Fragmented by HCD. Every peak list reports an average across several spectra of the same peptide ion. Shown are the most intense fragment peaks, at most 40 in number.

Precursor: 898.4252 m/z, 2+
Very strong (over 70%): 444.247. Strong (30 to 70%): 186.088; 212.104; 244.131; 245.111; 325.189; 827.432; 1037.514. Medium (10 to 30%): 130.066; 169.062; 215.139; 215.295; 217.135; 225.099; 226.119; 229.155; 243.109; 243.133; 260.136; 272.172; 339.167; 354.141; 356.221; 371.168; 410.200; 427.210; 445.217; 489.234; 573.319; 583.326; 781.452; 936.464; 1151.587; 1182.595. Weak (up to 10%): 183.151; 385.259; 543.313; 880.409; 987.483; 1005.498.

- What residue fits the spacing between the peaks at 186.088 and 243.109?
  Difference 57.021, in line with glycine (G) (residue mass 57.021).

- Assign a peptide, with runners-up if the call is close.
  GQGQGWI[+31.9898]TAEYGMLPR (99%)

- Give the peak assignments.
  b2-NH3 169.062 | b2 186.088 | b3-H2O 225.099 | b3 243.109 | y2 272.172 | b4-NH3 354.141 | b4 371.168 | y3 385.259 | y5 573.319 | y8 936.464 | y9 1037.514 | y10 1182.595

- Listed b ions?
  b2, b3 and b4.

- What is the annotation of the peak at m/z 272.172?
  The peak at m/z 272.172 comes from y2, that is, the last 2 residues (PR), charge 1+.